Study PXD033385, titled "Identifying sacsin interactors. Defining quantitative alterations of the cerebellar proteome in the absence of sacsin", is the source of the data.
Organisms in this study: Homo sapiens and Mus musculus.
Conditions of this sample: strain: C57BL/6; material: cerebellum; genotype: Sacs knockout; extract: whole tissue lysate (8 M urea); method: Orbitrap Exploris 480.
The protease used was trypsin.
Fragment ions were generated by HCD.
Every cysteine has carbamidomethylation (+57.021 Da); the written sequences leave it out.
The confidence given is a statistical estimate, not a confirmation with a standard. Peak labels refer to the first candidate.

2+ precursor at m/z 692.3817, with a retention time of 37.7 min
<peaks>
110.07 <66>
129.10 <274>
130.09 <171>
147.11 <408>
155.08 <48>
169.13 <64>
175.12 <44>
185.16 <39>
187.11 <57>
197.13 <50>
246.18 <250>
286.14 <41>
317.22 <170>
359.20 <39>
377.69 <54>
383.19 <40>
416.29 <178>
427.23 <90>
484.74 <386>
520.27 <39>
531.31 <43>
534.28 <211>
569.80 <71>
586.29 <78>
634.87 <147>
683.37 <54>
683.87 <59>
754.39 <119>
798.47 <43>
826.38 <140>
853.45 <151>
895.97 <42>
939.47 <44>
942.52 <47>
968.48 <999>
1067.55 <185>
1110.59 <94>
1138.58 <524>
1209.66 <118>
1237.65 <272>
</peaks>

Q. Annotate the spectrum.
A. 129.10 [y1-H2O], 130.09 [y1-NH3], 147.11 [y1], 246.18 [y2], 286.14 [b3], 317.22 [y3], 377.69 [b8(2+)], 383.19 [internal-PAVD], 416.29 [y4], 427.23 [b9(2+)], 484.74 [b10(2+)], 531.31 [y5], 534.28 [b11(2+)], 569.80 [b12(2+)], 586.29 [b6], 634.87 [y13(2+)], 683.37 [prec-H2O(2+)], 683.87 [prec-NH3(2+)], 754.39 [b8], 798.47 [y8], 853.45 [b9], 942.52 [y10], 968.48 [b10], 1067.55 [b11], 1110.59 [a12], 1138.58 [b12], 1209.66 [a13], 1237.65 [b13]

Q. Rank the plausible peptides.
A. DAVRGSPAVDVAVK
Est. probability: 0.99
Alternative assignments: none in contention

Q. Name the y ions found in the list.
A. y1, y2, y3, y4, y5, y8, y10 and y13.

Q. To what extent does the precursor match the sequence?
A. With a calculated m/z of 692.3832, the error comes to -2.1 ppm.

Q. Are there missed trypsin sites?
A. Cleavage did not occur after R4; the total is 1.